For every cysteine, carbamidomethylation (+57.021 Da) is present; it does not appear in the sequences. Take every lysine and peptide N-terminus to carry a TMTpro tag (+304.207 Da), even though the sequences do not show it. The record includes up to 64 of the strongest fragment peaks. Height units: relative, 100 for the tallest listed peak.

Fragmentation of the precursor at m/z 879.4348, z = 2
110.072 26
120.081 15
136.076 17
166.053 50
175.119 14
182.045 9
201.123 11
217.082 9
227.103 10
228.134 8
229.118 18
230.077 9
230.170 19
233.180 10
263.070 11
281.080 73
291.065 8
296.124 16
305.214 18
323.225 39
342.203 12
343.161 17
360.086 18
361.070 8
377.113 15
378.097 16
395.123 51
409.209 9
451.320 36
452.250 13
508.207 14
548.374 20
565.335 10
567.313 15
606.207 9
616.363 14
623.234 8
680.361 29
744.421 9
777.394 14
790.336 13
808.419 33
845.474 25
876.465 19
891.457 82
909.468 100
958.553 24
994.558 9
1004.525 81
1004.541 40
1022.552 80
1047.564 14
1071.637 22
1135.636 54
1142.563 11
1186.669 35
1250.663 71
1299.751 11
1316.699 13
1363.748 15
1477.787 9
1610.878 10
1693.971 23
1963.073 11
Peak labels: 166.053 -> y1 +M[+15.9949] | 281.080 -> y2 +D | 395.123 -> y3 +N | 508.207 -> y4 +L | 623.234 -> y5 +D | 452.250 -> b1 +M[+15.9949] | 565.335 -> b2 +L | 680.361 -> b3 +D | 808.419 -> b4 +Q | 909.468 -> b5 +T | 1022.552 -> b6 +L | 1135.636 -> b7 +L | 1250.663 -> b8 +D | 1363.748 -> b9 +L | 1477.787 -> b10 +N | 217.082 -> y2-CH4SO | 263.070 -> y2-H2O | 377.113 -> y3-H2O | 378.097 -> y3-NH3 | 606.207 -> y5-NH3 | 616.363 -> b3-CH4SO | 744.421 -> b4-CH4SO | 845.474 -> b5-CH4SO | 891.457 -> b5-H2O | 958.553 -> b6-CH4SO | 1004.541 -> b6-H2O | 1071.637 -> b7-CH4SO | 1186.669 -> b8-CH4SO | 1299.751 -> b9-CH4SO | 994.558 -> a6 | 201.123 -> int(LD-CO) | 228.134 -> int(LN) | 229.118 -> int(LD) | 230.077 -> int(ND) | 342.203 -> int(LLD) | 343.161 -> int(DLN) | 305.214 -> cleaved tag
Sequence: M[+15.9949]LDQTLLDLNDM[+15.9949]
Certainty: confident
Runners-up: none close
Mods: oxidation on M1 and oxidation on M12
Error: +0.2 ppm
Intensity explained: 67%
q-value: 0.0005
Taxon: Python bivittatus
Precursor neutral mass: 1756.855 Da

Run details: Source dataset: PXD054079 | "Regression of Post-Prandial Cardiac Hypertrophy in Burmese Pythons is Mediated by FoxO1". Organism of origin: Python bivittatus. The protease here was trypsin. Instrument for these spectra: Q Exactive HF-X. Fragment peaks have been charge-reduced to 1+ wherever their charge could be determined.